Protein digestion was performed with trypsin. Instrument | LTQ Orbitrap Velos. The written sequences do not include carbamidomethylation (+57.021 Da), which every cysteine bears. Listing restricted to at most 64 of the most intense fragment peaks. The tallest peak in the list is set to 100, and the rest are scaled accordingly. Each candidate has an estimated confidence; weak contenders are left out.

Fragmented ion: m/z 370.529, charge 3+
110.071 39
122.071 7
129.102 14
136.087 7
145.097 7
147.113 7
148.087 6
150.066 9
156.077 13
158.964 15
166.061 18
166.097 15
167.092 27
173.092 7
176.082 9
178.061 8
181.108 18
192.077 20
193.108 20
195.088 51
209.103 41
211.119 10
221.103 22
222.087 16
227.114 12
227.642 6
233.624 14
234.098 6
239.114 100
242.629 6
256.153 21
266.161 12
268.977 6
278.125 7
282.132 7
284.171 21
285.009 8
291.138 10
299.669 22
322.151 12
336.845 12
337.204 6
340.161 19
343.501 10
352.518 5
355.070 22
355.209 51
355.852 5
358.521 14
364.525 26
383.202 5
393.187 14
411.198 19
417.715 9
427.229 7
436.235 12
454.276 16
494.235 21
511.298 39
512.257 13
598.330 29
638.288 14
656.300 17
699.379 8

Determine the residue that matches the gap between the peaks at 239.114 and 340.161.
Observed difference: 101.047. Matching residue: threonine (T). Residue mass: 101.048.

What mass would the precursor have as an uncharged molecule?
1108.565 Da, where the mass equals 3 times (m/z − 1.00728).

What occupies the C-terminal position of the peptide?
Lysine, symbol K.

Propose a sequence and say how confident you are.
THTATSGVAHK (99%)

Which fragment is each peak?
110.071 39 H immonium
122.071 7 unassigned
129.102 14 y1-H2O
136.087 7 unassigned
145.097 7 internal TA-CO
147.113 7 y1
148.087 6 unassigned
150.066 9 unassigned
156.077 13 unassigned
158.964 15 unassigned
166.061 18 unassigned
166.097 15 unassigned
167.092 27 unassigned
173.092 7 internal TA
176.082 9 unassigned
178.061 8 unassigned
181.108 18 internal AH-CO
192.077 20 unassigned
193.108 20 unassigned
195.088 51 unassigned
209.103 41 internal AH
211.119 10 a2
221.103 22 b2-H2O
222.087 16 unassigned
227.114 12 unassigned
227.642 6 y4^2
233.624 14 unassigned
234.098 6 unassigned
239.114 100 b2
242.629 6 unassigned
256.153 21 y5^2
266.161 12 y2-H2O
268.977 6 unassigned
278.125 7 unassigned
282.132 7 unassigned
284.171 21 y2
285.009 8 unassigned
291.138 10 b6-H2O^2
299.669 22 y6^2
322.151 12 b3-H2O
336.845 12 y10^3
337.204 6 unassigned
340.161 19 b3
343.501 10 unassigned
352.518 5 unassigned
355.070 22 unassigned
355.209 51 y3
355.852 5 unassigned
358.521 14 unassigned
364.525 26 prec-H2O^3
383.202 5 a4
393.187 14 b4-H2O
411.198 19 b4
417.715 9 unassigned
427.229 7 y9-H2O^2
436.235 12 y9^2
454.276 16 y4
494.235 21 b5-H2O
511.298 39 y5
512.257 13 unassigned
598.330 29 y6
638.288 14 b7-H2O
656.300 17 b7
699.379 8 y7